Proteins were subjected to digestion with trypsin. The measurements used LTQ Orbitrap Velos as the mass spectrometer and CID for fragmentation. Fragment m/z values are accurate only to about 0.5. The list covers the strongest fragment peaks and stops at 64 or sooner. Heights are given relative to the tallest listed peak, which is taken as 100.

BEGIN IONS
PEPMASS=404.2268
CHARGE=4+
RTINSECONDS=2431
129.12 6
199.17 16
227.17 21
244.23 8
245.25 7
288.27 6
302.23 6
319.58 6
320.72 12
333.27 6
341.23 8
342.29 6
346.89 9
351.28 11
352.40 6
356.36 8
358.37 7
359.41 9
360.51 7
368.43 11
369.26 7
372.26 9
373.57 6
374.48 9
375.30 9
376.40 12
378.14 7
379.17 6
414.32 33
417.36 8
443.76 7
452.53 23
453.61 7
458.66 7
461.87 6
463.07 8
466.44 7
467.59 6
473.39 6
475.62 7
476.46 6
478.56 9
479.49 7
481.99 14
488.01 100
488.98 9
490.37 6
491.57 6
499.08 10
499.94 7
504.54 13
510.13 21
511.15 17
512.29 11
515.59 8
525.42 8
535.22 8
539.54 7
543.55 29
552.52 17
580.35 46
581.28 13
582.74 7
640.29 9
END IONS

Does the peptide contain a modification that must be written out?
No modifications to list.

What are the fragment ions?
244.23,y(2)
341.23,y(3)
504.54,y(4)
452.53,y(8)(2+)
488.01,y(9)(2+)
552.52,y(10)(2+)
414.32,b(4)
640.29,b(6)
320.72,b(6)(2+)
227.17,y(2)-17

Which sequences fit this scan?
1. KGLDPEALTGKYPPK, 99%

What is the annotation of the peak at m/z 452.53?
m/z: 452.53 | Ion: y(8)(2+) | Description: the last 8 residues (LTGKYPPK), charge 2+